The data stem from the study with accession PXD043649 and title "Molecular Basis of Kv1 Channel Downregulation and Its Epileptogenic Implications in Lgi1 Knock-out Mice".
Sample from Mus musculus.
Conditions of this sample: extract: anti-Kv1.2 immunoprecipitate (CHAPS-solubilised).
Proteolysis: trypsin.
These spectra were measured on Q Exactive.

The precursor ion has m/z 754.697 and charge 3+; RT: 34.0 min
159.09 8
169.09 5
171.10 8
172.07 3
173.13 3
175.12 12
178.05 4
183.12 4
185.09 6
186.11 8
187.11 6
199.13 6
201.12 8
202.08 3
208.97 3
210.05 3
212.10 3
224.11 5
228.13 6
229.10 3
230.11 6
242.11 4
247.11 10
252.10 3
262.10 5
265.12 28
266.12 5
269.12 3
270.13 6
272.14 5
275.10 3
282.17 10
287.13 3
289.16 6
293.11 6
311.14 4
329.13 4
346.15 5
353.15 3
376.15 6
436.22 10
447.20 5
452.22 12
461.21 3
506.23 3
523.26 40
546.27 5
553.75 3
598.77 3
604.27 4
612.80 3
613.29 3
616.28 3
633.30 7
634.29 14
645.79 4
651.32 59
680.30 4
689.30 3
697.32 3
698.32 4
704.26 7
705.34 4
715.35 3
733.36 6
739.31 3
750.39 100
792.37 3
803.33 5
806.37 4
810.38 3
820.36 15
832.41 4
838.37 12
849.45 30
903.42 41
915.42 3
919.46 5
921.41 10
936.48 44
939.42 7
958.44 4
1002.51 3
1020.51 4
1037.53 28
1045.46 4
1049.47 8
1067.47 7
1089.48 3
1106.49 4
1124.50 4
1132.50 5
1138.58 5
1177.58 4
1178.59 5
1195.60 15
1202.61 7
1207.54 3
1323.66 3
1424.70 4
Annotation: 175.12 (y1) | 289.16 (y2) | 436.22 (y3) | 523.26 (y4) | 651.32 (y5) | 750.39 (y6) | 849.45 (y7) | 936.48 (y8) | 1037.53 (y9) | 1138.58 (y10) | 1195.60 (y11) | 1323.66 (y12) | 1424.70 (y13) | 293.11 (b2) | 739.31 (b5) | 838.37 (b6) | 939.42 (b7) | 1067.47 (b8) | 1124.50 (b9) | 272.14 (y2-NH3) | 506.23 (y4-NH3) | 633.30 (y5-H2O) | 634.29 (y5-NH3) | 733.36 (y6-NH3) | 919.46 (y8-NH3) | 1020.51 (y9-NH3) | 1177.58 (y11-H2O) | 275.10 (b2-H2O) | 376.15 (b3-H2O) | 820.36 (b6-H2O) | 921.41 (b7-H2O) | 461.21 (b7-H2O++) | 1049.47 (b8-H2O) | 1106.49 (b9-H2O) | 553.75 (b9-H2O++) | 1207.54 (b10-H2O) | 604.27 (b10-H2O++) | 265.12 (a2) | 810.38 (a6) | 173.13 (int(VT-CO)) | 187.11 (int(SV)) | 201.12 (int(VT)) | 212.10 (int(TQ-H2O)) | 230.11 (int(TQ)) | 269.12 (int(TQG-H2O)) | 287.13 (int(TQG)) | 346.15 (int(C[Carbamidomethyl]K[Carbamidomethyl])) | 447.20 (int(TC[Carbamidomethyl]K[Carbamidomethyl])) | 546.27 (int(TC[Carbamidomethyl]K[Carbamidomethyl]V)) | 1178.59 (y11-H2O isotope)
Best match: EYTC[Carbamidomethyl]K[Carbamidomethyl]VTQGTTSVVQSFNR
Assignment confidence: 0.70
Other candidates: anything else, probability 0.30
Observed mass: 2261.069 Da